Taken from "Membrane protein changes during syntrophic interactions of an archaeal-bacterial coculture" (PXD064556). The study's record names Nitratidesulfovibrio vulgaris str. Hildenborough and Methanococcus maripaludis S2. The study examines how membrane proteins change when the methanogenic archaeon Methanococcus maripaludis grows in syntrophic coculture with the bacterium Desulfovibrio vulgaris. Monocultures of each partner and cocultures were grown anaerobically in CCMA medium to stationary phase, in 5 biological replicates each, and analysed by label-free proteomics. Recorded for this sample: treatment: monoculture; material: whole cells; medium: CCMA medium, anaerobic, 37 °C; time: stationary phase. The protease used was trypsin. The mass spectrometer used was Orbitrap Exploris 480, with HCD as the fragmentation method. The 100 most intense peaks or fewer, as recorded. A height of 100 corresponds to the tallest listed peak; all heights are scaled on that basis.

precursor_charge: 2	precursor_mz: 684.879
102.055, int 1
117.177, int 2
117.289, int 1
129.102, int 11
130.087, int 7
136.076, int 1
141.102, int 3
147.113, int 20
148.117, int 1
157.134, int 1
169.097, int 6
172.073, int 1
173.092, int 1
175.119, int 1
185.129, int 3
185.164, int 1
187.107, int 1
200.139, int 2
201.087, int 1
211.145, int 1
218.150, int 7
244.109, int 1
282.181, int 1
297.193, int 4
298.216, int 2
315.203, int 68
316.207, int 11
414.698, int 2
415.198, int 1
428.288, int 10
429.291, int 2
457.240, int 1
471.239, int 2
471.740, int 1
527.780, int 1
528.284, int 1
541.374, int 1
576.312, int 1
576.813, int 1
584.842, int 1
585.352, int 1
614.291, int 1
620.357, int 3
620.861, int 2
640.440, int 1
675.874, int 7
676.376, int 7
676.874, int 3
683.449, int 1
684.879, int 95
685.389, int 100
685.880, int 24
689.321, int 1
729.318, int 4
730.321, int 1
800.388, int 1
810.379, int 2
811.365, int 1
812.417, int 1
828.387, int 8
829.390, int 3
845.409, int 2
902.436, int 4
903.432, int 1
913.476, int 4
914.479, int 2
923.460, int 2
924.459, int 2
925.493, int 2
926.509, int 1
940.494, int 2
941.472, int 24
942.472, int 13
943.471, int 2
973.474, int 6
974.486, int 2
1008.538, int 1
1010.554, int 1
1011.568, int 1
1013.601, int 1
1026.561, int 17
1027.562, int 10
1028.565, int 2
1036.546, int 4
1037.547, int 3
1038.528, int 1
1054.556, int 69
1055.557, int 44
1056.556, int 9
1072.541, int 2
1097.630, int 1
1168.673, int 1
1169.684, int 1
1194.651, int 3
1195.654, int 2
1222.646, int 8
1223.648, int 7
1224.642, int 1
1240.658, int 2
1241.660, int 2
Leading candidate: EAAGERDVILPAK
P(correct): 99%
PTMs: none
Calculated monoisotopic mass: 1367.7409 Da
Explained intensity: 75%
Cleavages seen: 10 of 12
Protein match: Methyl-coenzyme M reductase subunit alpha (mcrA, Q6LWZ5)
Location: 541-553
Precursor neutral mass: 1367.743 Da
Cleavage: one end was not made by the enzyme
Order taken from the database: G4-R6
Peaks accounted for:
m/z 102.055: a1
m/z 129.102: y1-H2O
m/z 130.087: y1-NH3
m/z 141.102: PA-CO internal
m/z 147.113: y1
m/z 148.117: y1 isotope
m/z 169.097: PA internal
m/z 173.092: a2
m/z 200.139: y2-H2O
m/z 201.087: b2
m/z 211.145: LP internal
m/z 218.150: y2
m/z 282.181: LPA internal
m/z 297.193: y3-H2O
m/z 315.203: y3
m/z 316.207: y3 isotope
m/z 414.698: b8 2+
m/z 415.198: b8 2+ isotope
m/z 428.288: y4
m/z 429.291: y4 isotope
m/z 471.239: b9 2+
m/z 471.740: b9 2+ isotope
m/z 527.780: b10 2+
m/z 528.284: b10 2+ isotope
m/z 541.374: y5
m/z 576.312: b11 2+
m/z 576.813: b11 2+ isotope
m/z 584.842: y11 2+
m/z 614.291: b6
m/z 620.357: y12 2+
m/z 620.861: y12 2+ isotope
m/z 640.440: y6
m/z 675.874: p-H2O 2+
m/z 676.376: p-H2O 2+ isotope
m/z 676.874: p-H2O 2+ 2nd isotope
m/z 684.879: p 2+
m/z 729.318: b7
m/z 730.321: b7 isotope
m/z 800.388: a8
m/z 810.379: b8-H2O
m/z 811.365: b8-NH3
m/z 828.387: b8
m/z 829.390: b8 isotope
m/z 913.476: a9
m/z 914.479: a9 isotope
m/z 923.460: b9-H2O
m/z 924.459: b9-H2O isotope
m/z 941.472: b9
m/z 942.472: b9 isotope
m/z 943.471: b9 2nd isotope
m/z 1026.561: a10
m/z 1027.562: a10 isotope
m/z 1028.565: a10 2nd isotope
m/z 1036.546: b10-H2O
m/z 1037.547: b10-H2O isotope
m/z 1054.556: b10
m/z 1055.557: b10 isotope
m/z 1056.556: b10 2nd isotope
m/z 1097.630: y10
m/z 1168.673: y11
m/z 1169.684: y11 isotope
m/z 1194.651: a12
m/z 1195.654: a12 isotope
m/z 1222.646: b12
m/z 1223.648: b12 isotope
m/z 1224.642: b12 2nd isotope